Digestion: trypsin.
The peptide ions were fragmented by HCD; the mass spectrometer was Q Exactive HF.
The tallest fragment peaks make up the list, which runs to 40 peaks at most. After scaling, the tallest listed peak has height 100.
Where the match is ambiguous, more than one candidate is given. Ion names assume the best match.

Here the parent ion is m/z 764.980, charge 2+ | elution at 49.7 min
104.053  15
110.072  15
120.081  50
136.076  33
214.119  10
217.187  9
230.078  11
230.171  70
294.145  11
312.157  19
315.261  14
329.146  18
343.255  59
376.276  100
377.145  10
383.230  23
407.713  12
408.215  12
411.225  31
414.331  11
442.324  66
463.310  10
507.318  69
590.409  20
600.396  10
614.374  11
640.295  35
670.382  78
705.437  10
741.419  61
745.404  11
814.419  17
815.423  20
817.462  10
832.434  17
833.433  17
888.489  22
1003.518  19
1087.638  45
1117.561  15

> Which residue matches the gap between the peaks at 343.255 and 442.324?
Gap 99.069: valine (V), residue mass 99.068.

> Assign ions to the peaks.
230.171 (cleaved tag), 315.261 (a1), 343.255 (b1), 376.276 (y1), 414.331 (a2), 442.324 (b2), 590.409 (y3), 705.437 (y4), 1087.638 (y7)

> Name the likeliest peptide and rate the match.
1. [+229.1629]-LVPWVDTIK[+229.1629], secure

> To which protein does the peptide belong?
Nipped-B protein (Nipbl, A0A0G2K0J4), residues 2753 to 2761.